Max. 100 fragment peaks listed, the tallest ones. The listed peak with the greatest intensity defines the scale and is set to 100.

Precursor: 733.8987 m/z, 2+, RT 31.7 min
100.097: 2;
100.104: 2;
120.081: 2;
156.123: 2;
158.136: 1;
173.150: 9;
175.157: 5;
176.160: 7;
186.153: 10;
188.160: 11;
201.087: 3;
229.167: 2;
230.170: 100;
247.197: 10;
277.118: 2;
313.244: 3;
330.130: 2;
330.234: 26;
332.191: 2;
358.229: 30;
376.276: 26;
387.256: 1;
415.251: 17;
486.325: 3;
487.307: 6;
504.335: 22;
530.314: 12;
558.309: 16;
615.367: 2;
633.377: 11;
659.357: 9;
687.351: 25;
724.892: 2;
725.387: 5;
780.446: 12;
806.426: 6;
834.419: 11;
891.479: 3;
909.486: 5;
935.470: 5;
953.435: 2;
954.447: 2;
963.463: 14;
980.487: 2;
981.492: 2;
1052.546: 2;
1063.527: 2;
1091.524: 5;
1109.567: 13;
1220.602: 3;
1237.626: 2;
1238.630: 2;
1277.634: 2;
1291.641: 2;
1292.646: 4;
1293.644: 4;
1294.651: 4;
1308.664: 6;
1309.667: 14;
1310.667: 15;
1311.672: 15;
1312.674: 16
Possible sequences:
* [TMT6plex]-QGE[Methyl]EFEQK[TMT6plex], 90%
Modifications: a TMT 6/10/11-plex tag on the N-terminus, methylation on E3 and a TMT 6/10/11-plex tag on K8 | Molecular formula: C59[13C]8H105N13[15N]2O21 | Mass error: +0.7 ppm | Cleavages seen: 7 of 7 | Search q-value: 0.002 | From protein: Adenylate kinase isoenzyme 1 (Ak1, Q9R0Y5) | Protein positions: 101-108 | Protein's organism: Mus musculus | Order not shown by the fragments: none
Annotation: {"immonium F": 120.081, "internal-GE[Methyl]": 201.087, "whole tag": 230.170, "internal-EF": 277.118, "internal-GE[Methyl]E": 330.130, "a1": 330.234, "b1": 358.229, "y1": 376.276, "a2": 387.256, "b2": 415.251, "y2-H2O": 486.325, "y2-NH3": 487.307, "y2": 504.335, "a3": 530.314, "b3": 558.309, "y3-H2O": 615.367, "y3": 633.377, "a4": 659.357, "b4": 687.351, "precursor-H2O^2+": 724.892, "precursor-NH3^2+": 725.387, "y4": 780.446, "a5": 806.426, "b5": 834.419, "y5-H2O": 891.479, "y5": 909.486, "a6": 935.470, "b6": 963.463, "y6": 1052.546, "a7": 1063.527, "b7": 1091.524, "y7": 1109.567}

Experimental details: Source species: Mus musculus. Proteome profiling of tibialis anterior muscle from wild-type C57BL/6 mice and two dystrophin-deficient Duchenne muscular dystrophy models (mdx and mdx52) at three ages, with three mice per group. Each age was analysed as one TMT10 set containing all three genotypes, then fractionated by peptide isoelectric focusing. Sample details: strain: C57BL/6 background; material: tibialis anterior muscle; health: mixed: healthy and Duchenne muscular dystrophy models; time: 16 weeks of age; multiplexed genotypes: wild type, mdx, mdx52 (3 mice each); fraction: IEF fraction 54. For digestion, trypsin was used. Acquisition details: instrument Q Exactive, fragmentation HCD.